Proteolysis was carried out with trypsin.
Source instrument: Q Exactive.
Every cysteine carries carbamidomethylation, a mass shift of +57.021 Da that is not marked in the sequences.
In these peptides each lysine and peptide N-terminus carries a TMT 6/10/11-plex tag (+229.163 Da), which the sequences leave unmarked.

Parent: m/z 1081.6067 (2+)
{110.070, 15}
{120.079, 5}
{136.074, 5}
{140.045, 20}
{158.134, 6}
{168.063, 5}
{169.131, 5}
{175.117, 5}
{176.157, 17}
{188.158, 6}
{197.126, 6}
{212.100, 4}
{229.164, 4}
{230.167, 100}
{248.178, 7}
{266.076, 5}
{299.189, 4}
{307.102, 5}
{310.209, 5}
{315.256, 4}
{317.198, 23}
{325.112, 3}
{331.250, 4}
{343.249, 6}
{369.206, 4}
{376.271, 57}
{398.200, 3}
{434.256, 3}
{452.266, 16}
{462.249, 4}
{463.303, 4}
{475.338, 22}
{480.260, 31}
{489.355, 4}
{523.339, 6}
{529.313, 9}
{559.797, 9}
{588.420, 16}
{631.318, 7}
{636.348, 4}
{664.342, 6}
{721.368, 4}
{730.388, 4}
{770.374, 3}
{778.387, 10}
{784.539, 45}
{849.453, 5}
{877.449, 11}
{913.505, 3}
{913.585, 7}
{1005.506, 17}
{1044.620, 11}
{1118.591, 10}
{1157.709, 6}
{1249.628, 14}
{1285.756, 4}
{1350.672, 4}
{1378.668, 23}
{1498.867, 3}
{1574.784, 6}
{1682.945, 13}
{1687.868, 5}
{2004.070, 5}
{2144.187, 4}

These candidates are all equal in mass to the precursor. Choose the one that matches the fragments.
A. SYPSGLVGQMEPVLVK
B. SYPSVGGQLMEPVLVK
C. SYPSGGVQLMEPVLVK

SYPSGGVQLMEPVLVK, option C. The counts of b and y ions that match are 17 for A, 20 for B and 22 for C.

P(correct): 0.90
Interpreted peaks: intact tag = 230.167 | y1 = 376.271 | y5 = 784.539 | b2 = 480.260 | b11 = 1378.668 | b1 = 317.198 | y2 = 475.338 | b8 = 1005.506 | y3 = 588.420 | a2 = 452.266 | b10 = 1249.628 | y14 = 1682.945 | b7 = 877.449 | y7 = 1044.620 | b9 = 1118.591 | b6 = 778.387 | y6 = 913.585 | y8 = 1157.709 | b13 = 1574.784 | PV internal = 197.126 | b4 = 664.342 | immonium Y = 136.074 | PV-CO internal = 169.131 | a7 = 849.453 | PVL internal = 310.209 | b14 = 1687.868 | b5 = 721.368 | y9 = 1285.756 | a11 = 1350.672 | b2-H2O = 462.249 | a4 = 636.348 | y12 = 1498.867 | PSGGV internal = 398.200